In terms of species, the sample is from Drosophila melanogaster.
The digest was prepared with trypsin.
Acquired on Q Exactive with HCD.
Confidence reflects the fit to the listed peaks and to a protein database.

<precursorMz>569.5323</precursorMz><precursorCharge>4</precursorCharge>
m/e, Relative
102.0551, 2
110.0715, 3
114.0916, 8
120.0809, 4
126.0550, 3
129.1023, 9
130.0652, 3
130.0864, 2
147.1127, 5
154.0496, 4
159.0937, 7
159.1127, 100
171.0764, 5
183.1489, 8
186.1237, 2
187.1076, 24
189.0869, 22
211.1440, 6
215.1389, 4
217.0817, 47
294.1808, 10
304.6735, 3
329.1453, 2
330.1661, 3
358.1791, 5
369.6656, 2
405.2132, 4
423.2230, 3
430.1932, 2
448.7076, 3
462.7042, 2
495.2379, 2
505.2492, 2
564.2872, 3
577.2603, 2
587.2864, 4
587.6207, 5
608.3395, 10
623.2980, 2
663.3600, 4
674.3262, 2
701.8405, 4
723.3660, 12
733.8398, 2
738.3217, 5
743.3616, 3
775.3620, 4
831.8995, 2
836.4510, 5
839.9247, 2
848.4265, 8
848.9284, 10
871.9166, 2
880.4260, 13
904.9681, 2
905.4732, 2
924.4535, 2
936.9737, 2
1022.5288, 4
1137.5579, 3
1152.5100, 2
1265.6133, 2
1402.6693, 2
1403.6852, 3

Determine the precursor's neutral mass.
That works out to 2274.100 Da: (m/z − 1.00728) × 4.

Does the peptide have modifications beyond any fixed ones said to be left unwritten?
Yes, modified as follows: oxidation on M8 and deamidation on N14.

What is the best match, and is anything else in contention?
SVSELPIM[Oxidation]HQDWLN[Deamidated]GKEFK [0.99]

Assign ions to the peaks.
159.1127 a2, 217.0817 int SE, 187.1076 b2, 189.0869 int SE-CO, 880.4260 y14²⁺, 723.3660 y6, 294.1808 y2, 848.9284 y14-CH4SO²⁺ isotope, 608.3395 y5, 129.1023 y1-H2O, 848.4265 y14-CH4SO²⁺, 183.1489 int LP-CO, 159.0937 W immonium, 211.1440 int LP, 358.1791 int PIM[Oxidation], 836.4510 y7, 587.6207 y14³⁺ isotope, 738.3217 int PIM[Oxidation]HQD, 147.1127 y1, 405.2132 y3-H2O, 120.0809 F immonium, 701.8405 y11²⁺, 775.3620 y12²⁺, 1022.5288 y8, 587.2864 y14³⁺, 330.1661 int SEL, 110.0715 H immonium, 1137.5579 y9, 423.2230 y3, 743.3616 y12-CH4SO²⁺, 304.6735 y5²⁺, 130.0864 y1-NH3, 1402.6693 y11, 1265.6133 y10, 905.4732 y15-CH4SO²⁺ isotope, 831.8995 y13²⁺, 430.1932 int N[Deamidated]GKE, 871.9166 y14-NH3²⁺, 495.2379 int PIM[Oxidation]H, 186.1237 int GK, 936.9737 y15²⁺, 623.2980 int PIM[Oxidation]HQ, 904.9681 y15-CH4SO²⁺, 102.0551 E immonium

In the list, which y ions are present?
y1, y2, y3, y5, y6, y7, y8, y9, y10, y11, y12, y13, y14 and y15.

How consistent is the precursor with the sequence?
Since the calculated m/z is 569.5320, the error works out to +0.4 ppm.

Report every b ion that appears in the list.
b2.